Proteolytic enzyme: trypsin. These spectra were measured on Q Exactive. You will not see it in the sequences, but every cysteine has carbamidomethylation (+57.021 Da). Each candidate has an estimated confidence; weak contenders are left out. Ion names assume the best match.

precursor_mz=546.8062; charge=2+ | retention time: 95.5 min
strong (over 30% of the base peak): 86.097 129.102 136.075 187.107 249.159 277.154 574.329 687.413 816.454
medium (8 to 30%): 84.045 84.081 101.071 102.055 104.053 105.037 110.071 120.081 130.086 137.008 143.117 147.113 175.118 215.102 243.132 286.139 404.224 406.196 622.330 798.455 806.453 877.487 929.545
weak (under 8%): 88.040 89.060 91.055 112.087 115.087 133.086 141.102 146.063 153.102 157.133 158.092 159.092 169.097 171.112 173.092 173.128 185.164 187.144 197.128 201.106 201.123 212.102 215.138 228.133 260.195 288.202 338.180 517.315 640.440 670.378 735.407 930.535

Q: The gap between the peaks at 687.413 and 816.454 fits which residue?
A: Observed 129.041, residue mass 129.043, matched to glutamate (E).

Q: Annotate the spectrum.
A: 175.118 y1 +R | 404.224 y3 +TQ | 574.329 y5 +GI | 687.413 y6 +L | 816.454 y7 +E | 929.545 y8 +L | 277.154 b2 +YL | 406.196 b3 +E | 158.092 y1-NH3 | 249.159 a2 | 143.117 internal LG-CO | 171.112 internal LG | 187.144 internal IT-CO | 197.128 internal IT-H2O | 215.138 internal IT | 243.132 internal LE | 84.045 imm E-H2O | 86.097 imm L/I | 101.071 imm Q | 102.055 imm E | 112.087 imm R-NH3 | 136.075 imm Y

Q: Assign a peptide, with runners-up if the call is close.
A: YLELGITQR [secure, 99%]

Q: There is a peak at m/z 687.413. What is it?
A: For m/z 687.413, the assignment is y6: the last 6 residues (LGITQR), charge 1+.